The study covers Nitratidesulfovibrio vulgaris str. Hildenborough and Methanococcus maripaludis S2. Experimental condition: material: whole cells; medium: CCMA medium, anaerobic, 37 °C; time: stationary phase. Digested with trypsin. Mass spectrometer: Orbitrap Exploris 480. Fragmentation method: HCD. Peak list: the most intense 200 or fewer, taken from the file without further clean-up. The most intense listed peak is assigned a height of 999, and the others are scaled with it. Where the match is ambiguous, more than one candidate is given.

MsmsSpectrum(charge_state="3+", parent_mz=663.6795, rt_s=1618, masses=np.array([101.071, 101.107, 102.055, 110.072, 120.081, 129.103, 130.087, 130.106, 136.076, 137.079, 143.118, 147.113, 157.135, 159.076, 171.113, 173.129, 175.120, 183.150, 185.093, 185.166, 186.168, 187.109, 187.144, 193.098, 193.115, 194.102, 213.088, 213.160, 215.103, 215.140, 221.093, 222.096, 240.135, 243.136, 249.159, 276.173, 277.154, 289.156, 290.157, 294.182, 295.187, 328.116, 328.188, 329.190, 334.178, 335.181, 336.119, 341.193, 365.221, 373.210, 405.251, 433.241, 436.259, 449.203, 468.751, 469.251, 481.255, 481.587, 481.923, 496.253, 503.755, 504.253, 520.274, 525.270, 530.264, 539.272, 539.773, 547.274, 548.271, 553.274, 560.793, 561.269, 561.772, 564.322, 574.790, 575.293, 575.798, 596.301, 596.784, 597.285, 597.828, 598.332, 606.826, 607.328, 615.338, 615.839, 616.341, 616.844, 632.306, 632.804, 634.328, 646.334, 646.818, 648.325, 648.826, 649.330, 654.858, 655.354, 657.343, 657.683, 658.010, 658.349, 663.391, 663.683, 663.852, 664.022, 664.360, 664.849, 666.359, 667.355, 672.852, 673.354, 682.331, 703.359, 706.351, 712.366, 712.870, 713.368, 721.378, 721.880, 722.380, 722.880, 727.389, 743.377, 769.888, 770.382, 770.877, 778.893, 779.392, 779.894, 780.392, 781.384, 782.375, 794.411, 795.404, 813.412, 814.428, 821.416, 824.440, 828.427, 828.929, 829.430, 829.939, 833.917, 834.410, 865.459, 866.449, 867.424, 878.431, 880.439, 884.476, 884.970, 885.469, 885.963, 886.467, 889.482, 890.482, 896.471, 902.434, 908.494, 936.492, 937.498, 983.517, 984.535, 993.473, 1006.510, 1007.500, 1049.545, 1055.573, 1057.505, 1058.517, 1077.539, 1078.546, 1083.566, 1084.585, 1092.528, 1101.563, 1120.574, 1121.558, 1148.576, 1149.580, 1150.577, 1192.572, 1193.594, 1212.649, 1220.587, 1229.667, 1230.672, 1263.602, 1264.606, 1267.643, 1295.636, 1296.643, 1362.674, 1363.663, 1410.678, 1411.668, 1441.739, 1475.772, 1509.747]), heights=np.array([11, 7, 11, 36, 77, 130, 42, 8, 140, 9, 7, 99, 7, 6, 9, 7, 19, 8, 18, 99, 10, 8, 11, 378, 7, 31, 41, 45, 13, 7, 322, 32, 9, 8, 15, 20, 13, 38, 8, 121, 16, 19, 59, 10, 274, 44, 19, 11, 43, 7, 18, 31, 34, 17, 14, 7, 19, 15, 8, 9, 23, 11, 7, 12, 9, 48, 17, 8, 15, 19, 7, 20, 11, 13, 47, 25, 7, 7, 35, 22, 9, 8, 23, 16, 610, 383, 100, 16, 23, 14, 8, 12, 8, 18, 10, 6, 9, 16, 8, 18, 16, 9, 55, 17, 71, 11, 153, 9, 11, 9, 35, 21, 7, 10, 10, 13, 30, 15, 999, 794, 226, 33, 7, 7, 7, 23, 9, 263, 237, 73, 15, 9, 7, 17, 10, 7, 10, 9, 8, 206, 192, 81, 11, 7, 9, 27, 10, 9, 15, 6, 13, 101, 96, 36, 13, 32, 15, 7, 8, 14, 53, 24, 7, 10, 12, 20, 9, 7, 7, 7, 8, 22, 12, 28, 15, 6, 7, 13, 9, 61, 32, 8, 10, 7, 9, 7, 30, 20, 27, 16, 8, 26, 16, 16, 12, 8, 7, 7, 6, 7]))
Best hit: GYLVDPDPSRPEVQAAFK
Conf.: secure
Modifications: none; Theoretical neutral mass: 1988.0003 Da; Explained intensity: 78%; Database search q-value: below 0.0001; Taxon: Nitratidesulfovibrio vulgaris; Order taken from the database: G1-Y2, P8-R10, P11-V13
Annotated peaks: imm Q at 101.07, imm K at 101.11, imm E at 102.06, imm F at 120.08, y1-H2O at 129.10, y1-NH3 at 130.09, y1-H2O 13C at 130.11, imm Y at 136.08, imm Y 13C at 137.08, y1 at 147.11, internal-PS at 185.09, internal-LV-CO at 185.17, internal-LV-CO 13C at 186.17, internal-VD-CO at 187.11, a2 at 193.10, a2 13C at 194.10, internal-DP at 213.09, internal-LV at 213.16, internal-VD at 215.10, b2 at 221.09, b2 13C at 222.10, y2-H2O at 276.17, y2-NH3 at 277.15, y2 at 294.18, y2 13C at 295.19, internal-DPD at 328.12, internal-LVD at 328.19, internal-LVD 13C at 329.19, b3 at 334.18, b3 13C at 335.18, internal-PSR at 341.19, y3 at 365.22, y4 at 436.26, internal-PEVQA at 525.27, b5-H2O at 530.26, b5 at 548.27, internal-PDPSR at 553.27, y5 at 564.32, y11-NH3++ at 606.83, y11-NH3++ 13C at 607.33, y11++ at 615.34, y11++ 13C at 615.84, y11++ 13C2 at 616.34, y11++ 13C3 at 616.84, internal-PSRPEV at 666.36, y12++ at 672.85, y12++ 13C at 673.35, y13-H2O++ at 712.37, y13-NH3++ at 712.87, y13-NH3++ 13C at 713.37, y13++ at 721.38, y13++ 13C at 721.88, y13++ 13C2 at 722.38, y13++ 13C3 at 722.88, y14-H2O++ at 769.89, y14-NH3++ at 770.38, y14-NH3++ 13C at 770.88, y14++ at 778.89, y14++ 13C at 779.39, y14++ 13C2 at 779.89, y14++ 13C3 at 780.39, y15++ at 828.43, y15++ 13C at 828.93, y15++ 13C2 at 829.43, y15++ 13C3 at 829.94, y16++ at 884.97, y16++ 13C at 885.47, y16++ 13C2 at 885.96, y16++ 13C3 at 886.47, y8 at 889.48, y8 13C at 890.48, y11-NH3 at 1212.65, y11 at 1229.67, y11 13C at 1230.67, y13 at 1441.74